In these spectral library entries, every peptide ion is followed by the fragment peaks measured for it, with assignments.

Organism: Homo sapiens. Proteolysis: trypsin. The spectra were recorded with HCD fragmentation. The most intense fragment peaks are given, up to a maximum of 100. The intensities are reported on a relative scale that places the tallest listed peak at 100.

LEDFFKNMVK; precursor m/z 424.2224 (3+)
* m/z 102.055 (I 14) <Imm-E>
* m/z 104.054 (I 6) <Imm-M>
* m/z 120.081 (I 100) <Imm-F>
* m/z 127.087 (I 6)
* m/z 129.095 (I 6)
* m/z 129.102 (I 54) <y1-H2O>
* m/z 129.779 (I 5)
* m/z 130.067 (I 5)
* m/z 130.078 (I 6)
* m/z 130.086 (I 32) <y1-NH3>
* m/z 136.076 (I 8)
* m/z 137.117 (I 12)
* m/z 141.914 (I 5)
* m/z 147.113 (I 53) <y1>
* m/z 159.092 (I 9)
* m/z 166.847 (I 5)
* m/z 175.089 (I 6)
* m/z 187.108 (I 7)
* m/z 215.139 (I 36) <a2>
* m/z 217.083 (I 7) <int ED-CO>
* m/z 221.129 (I 12)
* m/z 233.166 (I 7)
* m/z 235.108 (I 27)
* m/z 243.133 (I 11) <b2>
* m/z 245.077 (I 22) <int ED>
* m/z 246.181 (I 9) <y2>
* m/z 249.264 (I 6)
* m/z 299.209 (I 10)
* m/z 345.158 (I 7) <int NMV>
* m/z 358.159 (I 9) <b3>
* m/z 374.136 (I 8)
* m/z 457.250 (I 23) <y7(2+)>
* m/z 473.254 (I 9) <y4-H2O>
* m/z 491.266 (I 29) <y4>
* m/z 514.664 (I 6)
* m/z 514.765 (I 32) <y8(2+)>
* m/z 570.279 (I 38) <y9-H2O(2+)>
* m/z 579.285 (I 52) <y9(2+)>
* m/z 587.367 (I 8)
* m/z 597.417 (I 7)
* m/z 619.358 (I 25) <y5>
* m/z 743.491 (I 9)
* m/z 766.429 (I 21) <y6>
* m/z 1262.443 (I 7)
Confidence in the match: firm

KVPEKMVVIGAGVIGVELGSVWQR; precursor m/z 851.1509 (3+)
* m/z 110.071 (I 6)
* m/z 111.455 (I 5)
* m/z 111.462 (I 6)
* m/z 129.102 (I 48)
* m/z 158.839 (I 3)
* m/z 175.119 (I 34) <y1>
* m/z 183.148 (I 5)
* m/z 185.165 (I 4)
* m/z 190.862 (I 4)
* m/z 212.371 (I 4)
* m/z 226.356 (I 5)
* m/z 228.171 (I 5) <b2>
* m/z 232.139 (I 10)
* m/z 233.676 (I 4)
* m/z 254.152 (I 5)
* m/z 257.161 (I 6)
* m/z 285.157 (I 9) <int GAGV>
* m/z 296.832 (I 5)
* m/z 303.177 (I 10) <y2>
* m/z 338.181 (I 37) <y5(2+)>
* m/z 345.845 (I 6)
* m/z 410.565 (I 5)
* m/z 467.221 (I 9)
* m/z 467.806 (I 6)
* m/z 489.255 (I 33) <y3>
* m/z 497.305 (I 11)
* m/z 580.307 (I 24)
* m/z 588.328 (I 7) <y4>
* m/z 651.342 (I 29)
* m/z 675.357 (I 36) <y5>
* m/z 732.379 (I 100) <y6>
* m/z 764.435 (I 11)
* m/z 797.457 (I 9)
* m/z 816.806 (I 8)
* m/z 835.465 (I 9)
* m/z 836.478 (I 9)
* m/z 845.466 (I 35) <y7>
* m/z 906.497 (I 24)
* m/z 911.552 (I 9) <b8>
* m/z 974.504 (I 50) <y8>
* m/z 982.539 (I 9)
* m/z 1073.569 (I 20) <y9>
* m/z 1081.628 (I 13) <b10>
* m/z 1130.590 (I 63) <y10>
* m/z 1149.588 (I 28)
* m/z 1172.648 (I 8)
* m/z 1195.698 (I 9)
* m/z 1243.677 (I 30) <y11>
* m/z 1244.656 (I 10)
Confidence in the match: firm

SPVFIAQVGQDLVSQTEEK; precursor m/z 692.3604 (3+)
* m/z 147.113 (I 9) <y1>
* m/z 157.097 (I 12) <a2>
* m/z 169.133 (I 12) <int PV-CO>
* m/z 175.119 (I 12)
* m/z 185.091 (I 5) <b2>
* m/z 186.088 (I 10) <int GQ>
* m/z 197.128 (I 10) <int PV>
* m/z 199.107 (I 3)
* m/z 199.180 (I 16)
* m/z 200.104 (I 3) <int AQ>
* m/z 201.123 (I 11)
* m/z 216.098 (I 4) <int SQ>
* m/z 227.103 (I 4)
* m/z 227.175 (I 22)
* m/z 239.114 (I 5)
* m/z 244.092 (I 6) <int QD>
* m/z 258.145 (I 11) <y2-H2O>
* m/z 266.149 (I 5) <b3-H2O>
* m/z 276.154 (I 10) <y2>
* m/z 284.087 (I 12)
* m/z 284.125 (I 4)
* m/z 284.160 (I 16) <b3>
* m/z 288.203 (I 3)
* m/z 294.145 (I 4)
* m/z 299.134 (I 3) <int SQT-H2O>
* m/z 299.172 (I 5) <int AQV>
* m/z 301.114 (I 14) <int GQD>
* m/z 311.171 (I 9)
* m/z 317.146 (I 4) <int SQT>
* m/z 326.243 (I 3)
* m/z 344.197 (I 8) <int PVF>
* m/z 369.175 (I 3)
* m/z 372.205 (I 4)
* m/z 386.181 (I 5)
* m/z 400.182 (I 14) <int VGQD>
* m/z 403.231 (I 4) <a4>
* m/z 405.198 (I 4) <y3>
* m/z 413.219 (I 5) <b4-H2O>
* m/z 431.229 (I 23) <b4>
* m/z 451.265 (I 16)
* m/z 460.255 (I 4) <int FIAQ>
* m/z 499.270 (I 4)
* m/z 506.246 (I 24) <y4>
* m/z 507.243 (I 4)
* m/z 516.317 (I 5) <a5>
* m/z 528.245 (I 4)
* m/z 539.287 (I 3)
* m/z 544.312 (I 34) <b5>
* m/z 564.356 (I 16)
* m/z 577.279 (I 3)
* m/z 587.817 (I 16)
* m/z 597.343 (I 4) <b6-H2O>
* m/z 597.794 (I 19)
* m/z 599.278 (I 13)
* m/z 615.349 (I 17) <b6>
* m/z 616.364 (I 5)
* m/z 617.278 (I 5) <y5-NH3>
* m/z 630.304 (I 20)
* m/z 632.380 (I 5)
* m/z 634.297 (I 42) <y5>
* m/z 639.357 (I 3)
* m/z 689.835 (I 16)
* m/z 703.324 (I 3) <y6-H2O>
* m/z 712.362 (I 3)
* m/z 721.336 (I 100) <y6>
* m/z 725.400 (I 5) <b7-H2O>
* m/z 733.362 (I 19)
* m/z 739.383 (I 4)
* m/z 743.409 (I 37) <b7>
* m/z 780.425 (I 13)
* m/z 820.402 (I 79) <y7>
* m/z 824.467 (I 3) <b8-H2O>
* m/z 825.439 (I 3)
* m/z 840.822 (I 3)
* m/z 842.489 (I 22)
* m/z 843.472 (I 12)
* m/z 852.455 (I 15)
* m/z 852.964 (I 18)
* m/z 853.441 (I 3)
* m/z 874.418 (I 19)
* m/z 875.449 (I 8)
* m/z 896.415 (I 8)
* m/z 899.497 (I 4) <b9>
* m/z 933.492 (I 15) <y8>
* m/z 968.488 (I 12)
* m/z 1010.475 (I 30)
* m/z 1048.515 (I 32) <y9>
* m/z 1050.541 (I 3)
* m/z 1051.487 (I 4)
* m/z 1059.323 (I 3)
* m/z 1109.536 (I 3)
* m/z 1125.562 (I 10) <b11-NH3>
* m/z 1126.083 (I 13)
* m/z 1142.577 (I 17) <b11>
* m/z 1189.573 (I 4)
* m/z 1194.576 (I 15)
* m/z 1206.600 (I 3)
* m/z 1233.595 (I 13) <y11>
* m/z 1378.663 (I 17)
* m/z 1703.896 (I 19)
Confidence in the match: firm

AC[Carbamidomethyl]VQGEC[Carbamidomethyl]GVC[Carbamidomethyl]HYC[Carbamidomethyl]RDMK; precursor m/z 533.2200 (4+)
* m/z 101.071 (I 13) <Imm-Q>
* m/z 102.055 (I 39) <Imm-E>
* m/z 104.053 (I 6) <Imm-M>
* m/z 110.072 (I 21) <Imm-H>
* m/z 115.087 (I 23)
* m/z 116.017 (I 8)
* m/z 117.103 (I 25)
* m/z 120.081 (I 13)
* m/z 129.066 (I 14)
* m/z 129.103 (I 98) <y1-H2O>
* m/z 130.050 (I 10)
* m/z 130.087 (I 19) <y1-NH3>
* m/z 133.043 (I 53) <Imm-C(cam)>
* m/z 136.076 (I 23) <Imm-Y>
* m/z 141.066 (I 11)
* m/z 141.102 (I 5)
* m/z 147.113 (I 37) <y1>
* m/z 159.077 (I 12) <int GE-CO>
* m/z 169.061 (I 7) <int GE-H2O>
* m/z 169.097 (I 5)
* m/z 175.119 (I 14)
* m/z 186.087 (I 5) <int QG>
* m/z 187.072 (I 17) <int GE>
* m/z 194.081 (I 6)
* m/z 198.022 (I 5)
* m/z 200.140 (I 7) <int VQ-CO>
* m/z 201.124 (I 5)
* m/z 204.080 (I 33) <a2>
* m/z 211.108 (I 14)
* m/z 215.049 (I 44)
* m/z 215.085 (I 5)
* m/z 215.139 (I 7)
* m/z 218.059 (I 5) <int C[Carbamidomethyl]G>
* m/z 228.135 (I 25) <int VQ>
* m/z 232.075 (I 100) <b2>
* m/z 232.112 (I 27) <int C[Carbamidomethyl]V-CO>
* m/z 240.135 (I 37)
* m/z 244.130 (I 6)
* m/z 245.113 (I 16)
* m/z 260.106 (I 8) <int C[Carbamidomethyl]V>
* m/z 260.143 (I 5) <y2-H2O>
* m/z 278.153 (I 69) <y2>
* m/z 297.119 (I 5) <int QGE-H2O>
* m/z 298.104 (I 10)
* m/z 315.130 (I 7) <int QGE>
* m/z 317.129 (I 9) <int C[Carbamidomethyl]GV>
* m/z 331.143 (I 16) <b3>
* m/z 347.102 (I 5) <int GEC[Carbamidomethyl]>
* m/z 348.170 (I 6)
* m/z 388.165 (I 8) <int C[Carbamidomethyl]VQ>
* m/z 459.203 (I 7) <b4>
* m/z 490.191 (I 5)
* m/z 495.867 (I 9) <y11(3+)>
* m/z 496.201 (I 11) <y11(3+) iso1>
* m/z 499.198 (I 5) <b5-NH3>
* m/z 505.220 (I 10) <y7(2+)>
* m/z 516.226 (I 11) <b5>
* m/z 523.276 (I 11)
* m/z 523.786 (I 29)
* m/z 524.710 (I 5)
* m/z 528.763 (I 5)
* m/z 549.282 (I 5) <y4>
* m/z 551.874 (I 7)
* m/z 585.237 (I 40) <y8(2+)>
* m/z 588.899 (I 8)
* m/z 594.572 (I 38)
* m/z 596.212 (I 8)
* m/z 604.725 (I 10)
* m/z 621.918 (I 11)
* m/z 634.771 (I 14) <y9(2+)>
* m/z 639.638 (I 5)
* m/z 645.263 (I 5) <b6>
* m/z 654.275 (I 6) <y10-H2O(2+)>
* m/z 660.238 (I 4)
* m/z 663.282 (I 74) <y10(2+)>
* m/z 697.753 (I 11)
* m/z 709.314 (I 13) <y5>
* m/z 722.358 (I 5)
* m/z 734.289 (I 8) <y11-H2O(2+)>
* m/z 734.786 (I 15) <y11-NH3(2+)>
* m/z 743.297 (I 62) <y11(2+)>
* m/z 745.292 (I 5)
* m/z 752.779 (I 10)
* m/z 753.274 (I 21)
* m/z 761.784 (I 5)
* m/z 763.277 (I 6)
* m/z 772.281 (I 5)
* m/z 807.818 (I 9) <y12(2+)>
* m/z 811.316 (I 5)
* m/z 821.428 (I 18)
* m/z 827.323 (I 9) <y13-H2O(2+)>
* m/z 827.820 (I 13) <y13-NH3(2+)>
* m/z 836.329 (I 75) <y13(2+)>
* m/z 872.377 (I 18) <y6>
* m/z 891.354 (I 6) <y14-H2O(2+)>
* m/z 891.847 (I 29) <y14-NH3(2+)>
* m/z 900.360 (I 7) <y14(2+)>
* m/z 1009.436 (I 11) <y7>
* m/z 1048.413 (I 7)
* m/z 1169.465 (I 9) <y8>
Confidence in the match: good